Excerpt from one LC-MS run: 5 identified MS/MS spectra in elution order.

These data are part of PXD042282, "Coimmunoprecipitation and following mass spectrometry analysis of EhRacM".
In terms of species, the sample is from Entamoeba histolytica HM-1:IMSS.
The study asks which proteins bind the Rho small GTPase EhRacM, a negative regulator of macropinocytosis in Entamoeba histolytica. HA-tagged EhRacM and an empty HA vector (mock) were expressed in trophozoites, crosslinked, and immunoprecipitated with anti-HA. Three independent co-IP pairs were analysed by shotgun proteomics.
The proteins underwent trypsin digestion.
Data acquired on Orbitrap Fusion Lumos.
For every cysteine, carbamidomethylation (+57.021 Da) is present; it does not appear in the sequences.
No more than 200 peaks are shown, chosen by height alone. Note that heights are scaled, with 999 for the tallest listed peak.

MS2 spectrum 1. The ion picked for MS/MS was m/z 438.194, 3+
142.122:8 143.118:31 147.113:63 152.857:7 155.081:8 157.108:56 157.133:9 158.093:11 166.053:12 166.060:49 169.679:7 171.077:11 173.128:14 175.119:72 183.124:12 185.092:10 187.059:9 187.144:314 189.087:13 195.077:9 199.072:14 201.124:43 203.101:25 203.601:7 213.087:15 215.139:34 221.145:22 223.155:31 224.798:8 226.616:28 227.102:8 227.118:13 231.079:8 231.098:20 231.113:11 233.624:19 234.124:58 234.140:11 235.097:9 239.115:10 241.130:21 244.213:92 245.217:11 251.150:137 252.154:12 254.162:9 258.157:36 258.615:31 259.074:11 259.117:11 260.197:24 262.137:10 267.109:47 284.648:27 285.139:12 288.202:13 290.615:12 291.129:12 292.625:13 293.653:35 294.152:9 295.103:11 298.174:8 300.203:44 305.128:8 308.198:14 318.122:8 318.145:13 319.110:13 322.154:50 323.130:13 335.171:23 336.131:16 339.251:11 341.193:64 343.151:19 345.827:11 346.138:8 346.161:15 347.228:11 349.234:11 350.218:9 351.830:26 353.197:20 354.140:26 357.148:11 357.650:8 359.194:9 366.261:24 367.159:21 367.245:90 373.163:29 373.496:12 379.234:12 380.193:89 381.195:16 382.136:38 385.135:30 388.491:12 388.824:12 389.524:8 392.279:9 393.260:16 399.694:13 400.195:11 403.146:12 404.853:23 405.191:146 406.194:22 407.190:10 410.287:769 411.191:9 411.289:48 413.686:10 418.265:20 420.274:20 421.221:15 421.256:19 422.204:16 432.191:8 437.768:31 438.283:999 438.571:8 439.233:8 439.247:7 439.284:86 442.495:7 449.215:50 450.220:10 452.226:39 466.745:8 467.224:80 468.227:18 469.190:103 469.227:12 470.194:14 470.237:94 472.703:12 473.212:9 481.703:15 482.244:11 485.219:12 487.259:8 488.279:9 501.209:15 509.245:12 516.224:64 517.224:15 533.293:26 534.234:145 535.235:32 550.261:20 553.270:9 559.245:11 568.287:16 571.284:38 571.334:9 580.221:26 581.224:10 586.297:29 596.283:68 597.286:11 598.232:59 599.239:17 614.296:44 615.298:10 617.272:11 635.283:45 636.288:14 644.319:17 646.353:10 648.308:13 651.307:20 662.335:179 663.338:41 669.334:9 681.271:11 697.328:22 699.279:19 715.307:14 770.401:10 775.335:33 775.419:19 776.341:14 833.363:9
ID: LHESFTEM(+15.99)M(+15.99)R 0.99
Chemical formula: C54H85N15O19S2
Matched intensity: 24%
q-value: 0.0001
Peak annotations: 157.11 y1-18 | 158.09 y1-17 | 175.12 y1 | 203.10 y3-64(2+) | 203.60 y3-64(2+)+i | 223.16 a2 | 235.10 y3(2+) | 251.15 b2 | 252.15 b2+i | 258.16 y2-64 | 290.62 y4-18(2+) | 305.13 y2-17 | 322.15 y2 | 380.19 b3 | 381.20 b3+i | 405.19 y3-64 | 406.19 y3-64+i | 413.69 b7-18(2+) | 432.19 precursor-18(3+) | 449.22 b4-18 | 450.22 b4-18+i | 467.22 b4 | 468.23 b4+i | 469.19 y3 | 469.23 b4+2i | 470.19 y3+i | 534.23 y4-64 | 535.24 y4-64+i | 580.22 y4-18 | 581.22 y4-18+i | 586.30 a5 | 596.28 b5-18 | 597.29 b5-18+i | 598.23 y4 | 599.24 y4+i | 614.30 b5 | 615.30 b5+i | 635.28 y5-64 | 636.29 y5-64+i | 681.27 y5-18 | 697.33 b6-18 | 699.28 y5

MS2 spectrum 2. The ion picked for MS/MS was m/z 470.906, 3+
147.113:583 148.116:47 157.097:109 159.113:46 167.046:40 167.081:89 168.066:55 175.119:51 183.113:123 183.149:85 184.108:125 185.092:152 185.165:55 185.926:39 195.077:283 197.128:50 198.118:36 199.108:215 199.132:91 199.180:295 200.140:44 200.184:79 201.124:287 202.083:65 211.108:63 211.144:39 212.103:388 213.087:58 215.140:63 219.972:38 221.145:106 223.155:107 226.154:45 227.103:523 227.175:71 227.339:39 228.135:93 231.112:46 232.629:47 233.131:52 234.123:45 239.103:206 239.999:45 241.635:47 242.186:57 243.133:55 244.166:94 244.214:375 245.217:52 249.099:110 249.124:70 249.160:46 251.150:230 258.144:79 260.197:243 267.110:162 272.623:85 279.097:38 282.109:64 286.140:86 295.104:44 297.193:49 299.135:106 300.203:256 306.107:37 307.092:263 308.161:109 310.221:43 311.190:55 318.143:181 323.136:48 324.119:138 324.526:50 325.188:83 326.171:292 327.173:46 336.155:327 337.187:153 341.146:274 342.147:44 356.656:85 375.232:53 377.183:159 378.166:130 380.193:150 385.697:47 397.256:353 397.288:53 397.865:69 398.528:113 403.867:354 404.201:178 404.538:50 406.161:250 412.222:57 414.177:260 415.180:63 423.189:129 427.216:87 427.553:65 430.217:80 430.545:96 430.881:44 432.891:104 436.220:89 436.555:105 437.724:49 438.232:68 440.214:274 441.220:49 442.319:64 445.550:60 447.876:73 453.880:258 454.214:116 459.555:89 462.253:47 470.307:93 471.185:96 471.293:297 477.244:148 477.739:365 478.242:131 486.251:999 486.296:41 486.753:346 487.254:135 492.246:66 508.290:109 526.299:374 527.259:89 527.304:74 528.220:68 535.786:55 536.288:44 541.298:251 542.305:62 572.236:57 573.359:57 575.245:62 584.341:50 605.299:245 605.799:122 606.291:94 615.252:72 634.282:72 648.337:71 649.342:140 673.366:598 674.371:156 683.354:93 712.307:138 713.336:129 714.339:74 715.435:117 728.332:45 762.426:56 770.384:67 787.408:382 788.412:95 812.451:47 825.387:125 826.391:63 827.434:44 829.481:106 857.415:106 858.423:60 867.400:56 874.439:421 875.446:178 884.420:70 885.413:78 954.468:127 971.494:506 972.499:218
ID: NPEVPSNFEHIK 0.99
Chemical formula: C63H95N17O20
Matched intensity: 55%
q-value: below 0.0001
Peak annotations: 147.11 y1 | 148.12 y1+i | 157.10 internal-PS-28 | 167.08 internal-PS-18 | 184.11 a2 | 185.09 internal-PS | 195.08 b2-17 | 197.13 internal-VP | 199.11 internal-PE-28 | 199.13 y3(2+) | 202.08 internal-SN | 212.10 b2 | 223.16 internal-HI-28 | 227.10 internal-PE | 242.19 y2-18 | 249.10 internal-EH-18 | 251.15 internal-HI | 260.20 y2 | 267.11 internal-EH | 299.14 internal-PSN | 308.16 internal-PEV-18 | 323.14 b3-18 | 324.12 b3-17 | 326.17 internal-PEV | 327.17 internal-PEV+i | 337.19 y5(2+) | 341.15 b3 | 342.15 b3+i | 380.19 internal-EHI | 385.70 y6-17(2+) | 397.26 y3 | 412.22 a4 | 414.18 internal-FEH | 415.18 internal-FEH+i | 423.19 b4-17 | 432.89 y11(3+) | 437.72 y7(2+) | 440.21 b4 | 441.22 b4+i | 477.24 y8-18(2+) | 477.74 y8-17(2+) | 478.24 y8-17(2+)+i | 486.25 y8(2+) | 486.75 y8(2+)+i | 487.25 y8(2+)+2i | 508.29 y4-18 | 526.30 y4 | 527.26 internal-FEHI | 527.30 y4+i | 528.22 internal-NFEH | 535.79 y9(2+) | 536.29 y9(2+)+i | 575.25 internal-PSNFE | 606.29 b6-18 | 673.37 y5 | 674.37 y5+i | 712.31 internal-PSNFEH | 770.38 y6-17 | 787.41 y6 | 788.41 y6+i | 857.42 y7-17 | 858.42 y7-17+i | 867.40 b8-18 | 874.44 y7 | 875.45 y7+i | 885.41 b8 | 954.47 y8-17 | 971.49 y8 | 972.50 y8+i

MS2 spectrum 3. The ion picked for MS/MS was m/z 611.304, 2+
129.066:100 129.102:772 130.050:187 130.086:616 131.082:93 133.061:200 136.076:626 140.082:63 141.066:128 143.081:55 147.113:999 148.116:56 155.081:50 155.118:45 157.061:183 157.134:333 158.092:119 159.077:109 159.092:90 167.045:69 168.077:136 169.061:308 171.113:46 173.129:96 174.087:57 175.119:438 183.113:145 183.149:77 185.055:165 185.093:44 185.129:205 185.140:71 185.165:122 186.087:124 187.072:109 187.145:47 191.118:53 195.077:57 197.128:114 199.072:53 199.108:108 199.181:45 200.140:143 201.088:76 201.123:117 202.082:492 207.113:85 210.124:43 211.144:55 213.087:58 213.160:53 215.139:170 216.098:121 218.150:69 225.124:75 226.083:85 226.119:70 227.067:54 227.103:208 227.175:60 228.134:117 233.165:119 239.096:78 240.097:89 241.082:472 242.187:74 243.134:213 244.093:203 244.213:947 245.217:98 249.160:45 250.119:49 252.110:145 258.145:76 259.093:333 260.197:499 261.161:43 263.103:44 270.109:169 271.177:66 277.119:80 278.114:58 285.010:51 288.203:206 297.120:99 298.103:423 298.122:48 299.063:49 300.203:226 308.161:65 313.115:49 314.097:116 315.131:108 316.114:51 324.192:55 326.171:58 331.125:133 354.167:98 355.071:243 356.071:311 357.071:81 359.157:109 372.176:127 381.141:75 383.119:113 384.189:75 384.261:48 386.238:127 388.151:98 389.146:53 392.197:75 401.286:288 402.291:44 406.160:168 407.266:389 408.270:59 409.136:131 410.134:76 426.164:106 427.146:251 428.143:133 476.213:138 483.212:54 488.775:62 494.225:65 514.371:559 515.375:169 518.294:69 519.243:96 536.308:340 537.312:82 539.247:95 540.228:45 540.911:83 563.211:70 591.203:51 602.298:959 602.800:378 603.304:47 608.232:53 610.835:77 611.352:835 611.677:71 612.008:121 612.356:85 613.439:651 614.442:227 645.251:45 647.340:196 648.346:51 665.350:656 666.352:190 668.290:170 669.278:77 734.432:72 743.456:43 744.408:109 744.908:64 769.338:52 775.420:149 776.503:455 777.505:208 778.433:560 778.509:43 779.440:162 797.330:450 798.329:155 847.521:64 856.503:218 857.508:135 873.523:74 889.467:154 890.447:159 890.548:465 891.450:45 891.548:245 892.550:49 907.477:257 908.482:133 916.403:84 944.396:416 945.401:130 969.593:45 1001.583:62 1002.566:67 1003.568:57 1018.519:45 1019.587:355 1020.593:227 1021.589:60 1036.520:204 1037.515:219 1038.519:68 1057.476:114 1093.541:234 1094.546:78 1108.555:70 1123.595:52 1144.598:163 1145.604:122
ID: QGEELEEFLK 0.99
Chemical formula: C54H84N12O20
Matched intensity: 39%
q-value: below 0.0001
Peak annotations: 129.10 y1-18 | 130.09 y1-17 | 147.11 y1 | 148.12 y1+i | 158.09 a2 | 168.08 b2-18 | 169.06 b2-17 | 186.09 b2 | 242.19 y2-18 | 260.20 y2 | 297.12 b3-18 | 298.10 b3-17 | 315.13 b3 | 316.11 internal-GEE | 354.17 internal-EEL-18 | 372.18 internal-EEL | 388.15 internal-EEF-18 | 406.16 internal-EEF | 407.27 y3 | 408.27 y3+i | 426.16 b4-18 | 427.15 b4-17 | 518.29 y4-18 | 519.24 internal-LEEF | 536.31 y4 | 537.31 y4+i | 539.25 b5-18 | 540.23 b5-17 | 602.30 precursor-18(2+) | 602.80 precursor-18(2+)+i | 603.30 precursor-18(2+)+2i | 647.34 y5-18 | 648.35 y5-18+i | 665.35 y5 | 666.35 y5+i | 668.29 b6-18 | 669.28 b6-17 | 778.43 y6 | 779.44 y6+i | 797.33 b7-18 | 798.33 b7-18+i | 889.47 y7-18 | 890.45 y7-17 | 891.45 y7-17+i | 907.48 y7 | 908.48 y7+i | 944.40 b8-18 | 945.40 b8-18+i | 1036.52 y8 | 1037.52 y8+i | 1038.52 y8+2i | 1057.48 b9-18 | 1093.54 y9 | 1094.55 y9+i
Probably co-isolated: SNENYVLLLR [z=2] - 175.12 y1 | 202.08 b2 | 288.20 y2 | 331.13 b3 | 401.29 y3 | 514.37 y4 | 608.23 b5 | 613.44 y5 | 776.50 y6 | 890.55 y7 | 1019.59 y8

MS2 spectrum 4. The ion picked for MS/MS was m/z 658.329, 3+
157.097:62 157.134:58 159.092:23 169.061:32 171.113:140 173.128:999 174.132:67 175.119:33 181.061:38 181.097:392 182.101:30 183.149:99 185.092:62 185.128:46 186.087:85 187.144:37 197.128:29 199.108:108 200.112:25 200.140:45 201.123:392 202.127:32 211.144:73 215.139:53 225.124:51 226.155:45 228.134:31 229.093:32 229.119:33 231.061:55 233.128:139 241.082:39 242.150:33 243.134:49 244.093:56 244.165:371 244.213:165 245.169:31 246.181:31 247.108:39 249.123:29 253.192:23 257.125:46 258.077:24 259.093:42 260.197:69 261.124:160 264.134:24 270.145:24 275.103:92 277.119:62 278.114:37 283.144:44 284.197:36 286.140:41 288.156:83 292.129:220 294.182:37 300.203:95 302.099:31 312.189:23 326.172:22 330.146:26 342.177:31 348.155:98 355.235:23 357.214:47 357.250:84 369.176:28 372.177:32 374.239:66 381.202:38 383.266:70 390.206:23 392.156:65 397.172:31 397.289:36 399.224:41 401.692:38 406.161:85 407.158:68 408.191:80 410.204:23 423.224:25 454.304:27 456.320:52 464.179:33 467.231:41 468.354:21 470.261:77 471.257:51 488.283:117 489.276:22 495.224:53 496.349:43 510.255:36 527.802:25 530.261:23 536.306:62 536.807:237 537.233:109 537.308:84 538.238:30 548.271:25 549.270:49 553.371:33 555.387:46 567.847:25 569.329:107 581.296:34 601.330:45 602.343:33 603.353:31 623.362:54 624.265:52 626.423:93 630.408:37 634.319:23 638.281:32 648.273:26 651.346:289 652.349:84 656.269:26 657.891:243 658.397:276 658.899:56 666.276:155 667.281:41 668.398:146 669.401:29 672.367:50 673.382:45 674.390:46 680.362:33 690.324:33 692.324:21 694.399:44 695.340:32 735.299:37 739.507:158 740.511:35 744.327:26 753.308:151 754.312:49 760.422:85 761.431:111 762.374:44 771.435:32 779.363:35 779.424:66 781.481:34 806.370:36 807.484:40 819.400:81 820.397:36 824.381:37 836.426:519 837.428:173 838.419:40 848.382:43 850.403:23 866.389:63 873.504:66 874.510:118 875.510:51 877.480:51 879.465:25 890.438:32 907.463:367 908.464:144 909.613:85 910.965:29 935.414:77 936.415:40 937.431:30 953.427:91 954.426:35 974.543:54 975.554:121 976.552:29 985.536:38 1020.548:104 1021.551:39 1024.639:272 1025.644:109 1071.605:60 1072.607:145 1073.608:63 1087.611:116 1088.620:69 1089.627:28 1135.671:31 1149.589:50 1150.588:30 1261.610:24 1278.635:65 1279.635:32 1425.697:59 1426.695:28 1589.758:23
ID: SISPYFEELAGQYNNIK 0.99
Chemical formula: C90H133N21O29
Matched intensity: 37%
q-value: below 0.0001
Peak annotations: 173.13 a2 | 174.13 a2+i | 201.12 b2 | 202.13 b2+i | 242.15 internal-LAG | 257.13 internal-AGQ | 260.20 y2 | 270.15 b3-18 | 288.16 b3 | 330.15 internal-SPY-18 | 342.18 internal-NNI | 348.16 internal-SPY | 357.21 y3-17 | 372.18 internal-EEL | 374.24 y3 | 390.21 y6(2+) | 392.16 internal-YNN | 406.16 internal-FEE | 408.19 internal-PYF | 410.20 y7-17(2+) | 471.26 y4-17 | 488.28 y4 | 495.22 internal-SPYF | 530.26 b5-18 | 537.23 internal-PYFE | 538.24 internal-PYFE+i | 548.27 b5 | 634.32 y5-17 | 651.35 y5 | 652.35 y5+i | 666.28 internal-PYFEE | 667.28 internal-PYFEE+i | 695.34 b6 | 762.37 y6-17 | 779.36 internal-PYFEEL | 806.37 b7-18 | 819.40 y7-17 | 820.40 y7-17+i | 824.38 b7 | 836.43 y7 | 837.43 y7+i | 890.44 y8-17 | 907.46 y8 | 908.46 y8+i | 935.41 b8-18 | 936.42 b8-18+i | 953.43 b8 | 954.43 b8+i | 1020.55 y9 | 1021.55 y9+i | 1149.59 y10 | 1150.59 y10+i | 1261.61 y11-17 | 1278.64 y11 | 1279.64 y11+i | 1425.70 y12 | 1426.70 y12+i
Probably co-isolated: YQDGILAVVIPK [z=2] - 244.17 y2 | 292.13 b2 | 357.25 y3 | 407.16 b3 | 456.32 y4 | 464.18 b4 | 555.39 y5 | 626.42 y6 | 739.51 y7 | 909.61 y9 | 1024.64 y10 | 1072.61 b10

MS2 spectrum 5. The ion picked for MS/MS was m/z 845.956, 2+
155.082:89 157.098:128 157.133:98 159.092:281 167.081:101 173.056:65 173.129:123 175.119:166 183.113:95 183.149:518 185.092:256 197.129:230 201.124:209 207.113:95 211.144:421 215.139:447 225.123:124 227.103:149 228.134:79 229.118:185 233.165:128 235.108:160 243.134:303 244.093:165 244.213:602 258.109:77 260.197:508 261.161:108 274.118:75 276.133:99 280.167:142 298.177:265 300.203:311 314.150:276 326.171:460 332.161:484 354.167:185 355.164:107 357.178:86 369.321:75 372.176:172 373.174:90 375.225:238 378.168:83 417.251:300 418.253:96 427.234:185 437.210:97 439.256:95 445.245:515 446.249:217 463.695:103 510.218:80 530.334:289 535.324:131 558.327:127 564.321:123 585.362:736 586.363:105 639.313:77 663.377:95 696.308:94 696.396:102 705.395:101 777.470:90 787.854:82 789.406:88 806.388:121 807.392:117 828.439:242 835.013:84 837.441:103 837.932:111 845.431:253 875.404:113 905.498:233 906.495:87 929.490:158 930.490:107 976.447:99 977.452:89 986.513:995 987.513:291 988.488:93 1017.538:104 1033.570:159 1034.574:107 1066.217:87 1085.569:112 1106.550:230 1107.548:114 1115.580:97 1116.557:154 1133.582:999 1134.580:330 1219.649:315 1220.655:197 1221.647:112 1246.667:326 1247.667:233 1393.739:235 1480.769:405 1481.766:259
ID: LPSFLFGTNEPIDIK 0.99
Chemical formula: C80H123N17O23
Matched intensity: 63%
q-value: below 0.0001
Peak annotations: 157.10 internal-PS-28 | 167.08 internal-PS-18 | 183.15 a2 | 185.09 internal-PS | 201.12 internal-ID-28 | 207.11 internal-SF-28 | 211.14 b2 | 227.10 internal-EP | 229.12 internal-ID | 233.17 internal-FL-28 | 235.11 internal-SF | 244.09 internal-NE | 260.20 y2 | 261.16 internal-FL | 280.17 b3-18 | 298.18 b3 | 314.15 internal-PSF-18 | 326.17 internal-PID | 332.16 internal-PSF | 375.23 y3 | 417.25 a4 | 418.25 a4+i | 427.23 b4-18 | 439.26 internal-PIDI | 445.25 b4 | 446.25 b4+i | 530.33 a5 | 558.33 b5 | 585.36 y5 | 586.36 y5+i | 696.40 y6-18 | 705.40 b6 | 789.41 y14(2+) | 828.44 y7 | 837.44 precursor-17(2+) | 929.49 y8 | 930.49 y8+i | 986.51 y9 | 987.51 y9+i | 1106.55 b10 | 1107.55 b10+i | 1115.58 y10-18 | 1116.56 y10-17 | 1133.58 y10 | 1134.58 y10+i | 1246.67 y11 | 1247.67 y11+i | 1393.74 y12 | 1480.77 y13 | 1481.77 y13+i